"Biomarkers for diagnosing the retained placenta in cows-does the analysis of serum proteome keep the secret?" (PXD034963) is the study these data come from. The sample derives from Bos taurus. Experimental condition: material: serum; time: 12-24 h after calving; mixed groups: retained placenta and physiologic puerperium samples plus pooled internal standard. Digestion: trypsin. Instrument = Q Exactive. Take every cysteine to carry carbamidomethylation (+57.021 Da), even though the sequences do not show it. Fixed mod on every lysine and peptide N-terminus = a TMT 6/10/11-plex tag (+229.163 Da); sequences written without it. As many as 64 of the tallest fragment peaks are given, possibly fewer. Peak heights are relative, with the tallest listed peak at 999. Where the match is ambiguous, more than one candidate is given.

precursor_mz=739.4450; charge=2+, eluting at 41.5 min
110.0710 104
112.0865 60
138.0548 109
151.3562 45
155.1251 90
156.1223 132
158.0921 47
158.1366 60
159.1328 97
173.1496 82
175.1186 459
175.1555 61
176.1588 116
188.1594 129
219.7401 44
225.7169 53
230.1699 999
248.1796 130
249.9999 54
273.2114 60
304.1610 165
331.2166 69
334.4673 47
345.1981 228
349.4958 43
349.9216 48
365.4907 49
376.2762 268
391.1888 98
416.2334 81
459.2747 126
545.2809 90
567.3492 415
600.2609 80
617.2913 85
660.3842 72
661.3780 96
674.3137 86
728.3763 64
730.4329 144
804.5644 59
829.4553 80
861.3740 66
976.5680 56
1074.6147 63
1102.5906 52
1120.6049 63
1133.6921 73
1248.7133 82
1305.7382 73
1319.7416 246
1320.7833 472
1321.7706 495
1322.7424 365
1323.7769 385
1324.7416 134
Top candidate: DAEEAKK
Estimated confidence: 0.80
Other candidates: n/a
Ions assigned: y1 = 376.2762 | y3 = 804.5644 | y6 = 1133.6921 | y6++ = 567.3492 | b1 = 345.1981 | b2 = 416.2334 | b3 = 545.2809 | b4 = 674.3137 | p-H2O++ = 730.4329 | cleaved tag = 230.1699